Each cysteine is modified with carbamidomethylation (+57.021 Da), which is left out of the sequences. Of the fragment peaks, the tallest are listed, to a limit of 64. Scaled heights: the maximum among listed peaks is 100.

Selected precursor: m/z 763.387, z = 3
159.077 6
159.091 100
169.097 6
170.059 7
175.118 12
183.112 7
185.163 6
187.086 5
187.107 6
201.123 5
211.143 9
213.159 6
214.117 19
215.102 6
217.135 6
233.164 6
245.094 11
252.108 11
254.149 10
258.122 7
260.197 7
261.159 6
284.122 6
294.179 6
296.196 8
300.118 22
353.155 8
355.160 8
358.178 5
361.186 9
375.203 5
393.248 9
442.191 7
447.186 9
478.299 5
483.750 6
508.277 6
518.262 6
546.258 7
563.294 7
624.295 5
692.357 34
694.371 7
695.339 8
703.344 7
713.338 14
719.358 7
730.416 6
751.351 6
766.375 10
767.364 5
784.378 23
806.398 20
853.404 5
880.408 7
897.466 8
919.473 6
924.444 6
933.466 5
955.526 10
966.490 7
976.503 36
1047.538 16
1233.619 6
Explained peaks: 393.25 y3; 508.28 y4; 692.36 y6; 806.40 y7; 976.50 y9; 1047.54 y10; 1233.62 y11; 300.12 b3; 442.19 b5; 713.34 b8; 784.38 b9; 897.47 b10; 624.30 b7-H2O; 766.38 b9-H2O; 966.49 b11-H2O; 159.08 internal AS; 183.11 internal SL-H2O; 201.12 internal SL; 258.12 internal AW; 284.12 internal PDA; 355.16 internal PDAA; 447.19 internal PSDF; 159.09 W immonium
Ranking:
* SPDAASLAALSAWAGLNPSDFVK [0.99]
Modified residues: none | Elemental formula: C103H158N26O33 | Bond coverage: 12 of 22 | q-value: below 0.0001 | Species: Nitrospira moscoviensis | Precursor neutral mass: 2287.139 Da | Order not fixed by the main ion series: S1-D3, S6-A8, S11-A12, G15-L16, P18-S19, F21-K23

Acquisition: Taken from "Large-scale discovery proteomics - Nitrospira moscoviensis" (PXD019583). The sample was taken from Nitrospira moscoviensis. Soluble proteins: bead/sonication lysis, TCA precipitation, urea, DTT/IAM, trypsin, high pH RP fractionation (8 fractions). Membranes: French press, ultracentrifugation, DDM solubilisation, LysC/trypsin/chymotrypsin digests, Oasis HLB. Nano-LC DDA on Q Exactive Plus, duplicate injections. Protease used: trypsin.